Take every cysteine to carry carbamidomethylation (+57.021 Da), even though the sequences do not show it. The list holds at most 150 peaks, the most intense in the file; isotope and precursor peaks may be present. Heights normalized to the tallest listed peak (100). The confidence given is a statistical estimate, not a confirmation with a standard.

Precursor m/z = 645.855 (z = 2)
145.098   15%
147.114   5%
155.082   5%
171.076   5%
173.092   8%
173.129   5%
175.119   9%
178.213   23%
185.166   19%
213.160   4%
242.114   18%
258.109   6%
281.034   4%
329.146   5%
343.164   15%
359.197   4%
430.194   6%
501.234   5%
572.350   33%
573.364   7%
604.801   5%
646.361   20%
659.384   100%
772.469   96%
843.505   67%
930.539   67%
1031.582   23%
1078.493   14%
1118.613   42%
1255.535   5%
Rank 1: ATSTSALSGAGVLR
Conf.: 0.99
Modifications: none
Formula: C53H95N17O20
Calculated mass: 1289.6939 Da
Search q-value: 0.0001
Observed mass: 1289.695 Da
Residues whose order the peaks leave open: A1-T2, G9-L13
Peak assignments: y7 659.384 | y8 772.469 | y10 930.539 | y9 843.505 | y12 1118.613 | y6 572.350 | y11 1031.582 | internal VL-CO 185.166 | b3-H2O 242.114 | a2 145.098 | b4-H2O 343.164 | y1 175.119 | b2 173.092 | b5-H2O 430.194 | b2-H2O 155.082 | b6-H2O 501.234 | internal VL 213.160

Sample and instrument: The study's record names Spodoptera frugiperda and Trichoplusia ni. Sample conditions: strain: High Five; material: cells; extract: tryptic peptides, high pH reversed-phase prefractionated; method: MaxQuant Andromeda peak list, HCD FTMS. Peptides were generated by digestion with trypsin. Multiply charged fragments may be listed at their singly charged m/z, since the data were charge-deconvoluted.